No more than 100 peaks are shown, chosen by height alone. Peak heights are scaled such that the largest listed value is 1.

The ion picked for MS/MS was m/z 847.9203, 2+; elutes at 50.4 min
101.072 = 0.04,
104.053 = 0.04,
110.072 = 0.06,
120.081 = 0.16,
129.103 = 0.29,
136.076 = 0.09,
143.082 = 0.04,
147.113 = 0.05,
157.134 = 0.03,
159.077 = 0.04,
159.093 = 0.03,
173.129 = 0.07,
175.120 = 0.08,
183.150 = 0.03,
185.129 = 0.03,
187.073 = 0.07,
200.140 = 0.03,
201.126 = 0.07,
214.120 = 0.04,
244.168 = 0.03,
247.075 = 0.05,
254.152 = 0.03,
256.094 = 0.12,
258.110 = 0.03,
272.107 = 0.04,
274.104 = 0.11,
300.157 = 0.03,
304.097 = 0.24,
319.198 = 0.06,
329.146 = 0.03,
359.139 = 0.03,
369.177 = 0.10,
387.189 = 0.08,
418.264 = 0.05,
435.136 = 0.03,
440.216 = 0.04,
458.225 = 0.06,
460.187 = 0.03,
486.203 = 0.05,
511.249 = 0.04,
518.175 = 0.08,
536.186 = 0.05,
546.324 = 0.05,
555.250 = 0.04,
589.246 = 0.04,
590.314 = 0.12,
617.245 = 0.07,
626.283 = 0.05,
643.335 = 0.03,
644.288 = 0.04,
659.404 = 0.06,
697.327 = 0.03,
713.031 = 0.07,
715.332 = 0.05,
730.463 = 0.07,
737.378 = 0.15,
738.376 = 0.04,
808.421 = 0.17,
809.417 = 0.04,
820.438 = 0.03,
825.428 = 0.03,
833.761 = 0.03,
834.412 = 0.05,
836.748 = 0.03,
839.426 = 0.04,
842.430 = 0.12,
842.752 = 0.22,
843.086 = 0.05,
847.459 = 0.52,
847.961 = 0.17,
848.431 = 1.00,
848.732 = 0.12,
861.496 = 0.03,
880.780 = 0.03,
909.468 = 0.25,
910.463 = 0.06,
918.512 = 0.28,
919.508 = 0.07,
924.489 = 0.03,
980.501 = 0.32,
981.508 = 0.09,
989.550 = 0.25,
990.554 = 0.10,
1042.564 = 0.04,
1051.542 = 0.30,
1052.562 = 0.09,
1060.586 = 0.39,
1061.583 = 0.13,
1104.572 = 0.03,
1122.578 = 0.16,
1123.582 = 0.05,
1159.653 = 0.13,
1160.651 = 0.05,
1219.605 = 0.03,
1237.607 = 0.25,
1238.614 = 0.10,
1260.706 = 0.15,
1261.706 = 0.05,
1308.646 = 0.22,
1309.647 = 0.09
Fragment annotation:
175.12 y1
590.31 y5
737.38 y6
808.42 y7
909.47 y8
980.50 y9
1051.54 y10
1122.58 y11
1237.61 y12
1308.65 y13
187.07 b2
274.10 b3
387.19 b4
458.23 b5
644.29 b7
715.33 b8
1104.57 y11-18
1219.61 y12-18
256.09 b3-18
369.18 b4-18
440.22 b5-18
555.25 b6-18
626.28 b7-18
697.33 b8-18
159.08 a2
143.08 AA internal
157.13 LA-28 internal
173.13 SL-28 internal
185.13 LA internal
201.13 SL internal
214.12 AAA internal
258.11 ADA internal
300.16 LAD internal
329.15 ADAA internal
104.05 immonium M
120.08 immonium F
738.38 y6 isotope
981.51 y9 isotope
1123.58 y11 isotope
1238.61 y12 isotope
1309.65 y13 isotope
Match: DASLADAAATAFGNMLR - firm
Modified residues: none
Elemental formula: C71H115N21O25S
Calculated mass: 1693.8094 Da
Precursor mass error: +9.8 ppm
Share of listed intensity explained: 38%
Protein's organism: Nitratidesulfovibrio vulgaris
Measured neutral mass: 1693.826 Da
Order taken from the database: D1-A2, G13-L16
Further peaks fit a co-eluting peptide: DMGMTVAAGMAIQVTAK, 2+, precursor 847.92. Ions: y1 147.11, b2 247.08, b3 304.10, y3 319.20, b4 435.14, b5 536.19, y5 546.32, y8 861.50, y9 918.51, y10 989.55, y11 1060.59, y12 1159.65, y13 1260.71

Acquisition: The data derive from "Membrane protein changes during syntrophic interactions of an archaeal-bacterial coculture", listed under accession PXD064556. The study covers Nitratidesulfovibrio vulgaris str. Hildenborough and Methanococcus maripaludis S2. Recorded for this sample: material: whole cells; medium: CCMA medium, anaerobic, 37 °C; time: stationary phase. The digest was prepared with trypsin. The instrument was Orbitrap Exploris 480, and the fragmentation method was HCD.